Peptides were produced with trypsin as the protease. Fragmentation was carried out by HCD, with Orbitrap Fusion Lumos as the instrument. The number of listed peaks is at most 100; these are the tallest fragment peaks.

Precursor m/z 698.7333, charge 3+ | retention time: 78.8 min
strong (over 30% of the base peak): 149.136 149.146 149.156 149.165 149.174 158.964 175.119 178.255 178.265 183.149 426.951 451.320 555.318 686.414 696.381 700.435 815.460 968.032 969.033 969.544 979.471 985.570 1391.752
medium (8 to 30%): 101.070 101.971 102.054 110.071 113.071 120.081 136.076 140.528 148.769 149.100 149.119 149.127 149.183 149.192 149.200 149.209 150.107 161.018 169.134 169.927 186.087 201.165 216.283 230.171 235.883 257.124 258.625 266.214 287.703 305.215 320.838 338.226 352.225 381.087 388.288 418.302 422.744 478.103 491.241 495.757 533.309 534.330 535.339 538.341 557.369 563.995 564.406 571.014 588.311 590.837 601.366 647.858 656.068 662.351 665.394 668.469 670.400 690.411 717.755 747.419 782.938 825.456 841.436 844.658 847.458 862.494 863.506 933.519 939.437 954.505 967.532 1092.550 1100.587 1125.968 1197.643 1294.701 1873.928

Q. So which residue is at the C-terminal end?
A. R (arginine).

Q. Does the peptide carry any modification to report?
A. Modified: yes (a TMTpro tag on the N-terminus).

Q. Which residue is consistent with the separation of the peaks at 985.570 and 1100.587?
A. Spacing 115.017 -> aspartate (D), residue mass 115.027.

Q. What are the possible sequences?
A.
1. (+304.21)-LREPPPDAVDVAELLR - near certain

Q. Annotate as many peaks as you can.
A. 175.119 -> y1 | 601.366 -> y5 | 700.435 -> y6 | 815.460 -> y7 | 985.570 -> y9 | 1100.587 -> y10 | 1197.643 -> y11 | 1294.701 -> y12 | 647.858 -> y12^2 | 1391.752 -> y13 | 696.381 -> y13^2 | 418.302 -> b1 | 287.703 -> b2^2 | 352.225 -> b3^2 | 555.318 -> b7^2 | 590.837 -> b8^2 | 747.419 -> b11^2 | 782.938 -> b12^2 | 847.458 -> b13^2 | 557.369 -> b2-NH3 | 686.414 -> b3-NH3 | 102.054 -> immonium E | 305.215 -> tag ion